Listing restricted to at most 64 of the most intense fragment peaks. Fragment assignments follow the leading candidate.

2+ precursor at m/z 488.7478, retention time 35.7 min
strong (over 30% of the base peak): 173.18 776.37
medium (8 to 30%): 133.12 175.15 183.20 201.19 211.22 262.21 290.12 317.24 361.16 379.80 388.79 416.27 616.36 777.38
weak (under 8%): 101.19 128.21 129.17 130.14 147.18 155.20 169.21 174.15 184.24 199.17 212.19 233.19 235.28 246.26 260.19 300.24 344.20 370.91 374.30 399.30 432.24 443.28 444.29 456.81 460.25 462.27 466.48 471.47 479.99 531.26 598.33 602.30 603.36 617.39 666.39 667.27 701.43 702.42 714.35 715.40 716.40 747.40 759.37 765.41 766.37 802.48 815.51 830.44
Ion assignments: a2 = 173.18; y1 = 175.15; b2-H2O = 183.20; b2 = 201.19; y2 = 246.26; y3 = 317.24; b3 = 361.16; y7-H2O(2+) = 379.80; y7(2+) = 388.79; y4 = 416.27; y6-H2O = 598.33; y6 = 616.36; y6 M+1 = 617.39; y7-NH3 = 759.37; y7 = 776.37; y7 M+1 = 777.38
Sequences that fit:
1. TVC(+57.02)EAVAAR - almost certain, 99%
Mass error: +0.3 ppm
Explained intensity: 68%
Backbone bonds with an ion: 6 of 8
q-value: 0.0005
Order not fixed by the main ion series: T1-V2, E4-A5

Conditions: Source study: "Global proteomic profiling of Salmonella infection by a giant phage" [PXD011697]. Source organism: Salmonella phage SPN3US. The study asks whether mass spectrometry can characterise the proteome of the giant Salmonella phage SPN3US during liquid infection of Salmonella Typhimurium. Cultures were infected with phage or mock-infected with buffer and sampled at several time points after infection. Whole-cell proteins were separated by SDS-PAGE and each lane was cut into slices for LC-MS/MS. Recorded for this sample: material: cells; medium: M9CA medium with glucose. Enzymatic digestion was performed using trypsin. Source instrument: Orbitrap Fusion Lumos. Fragments were measured at unit resolution, so match them within 0.5 m/z.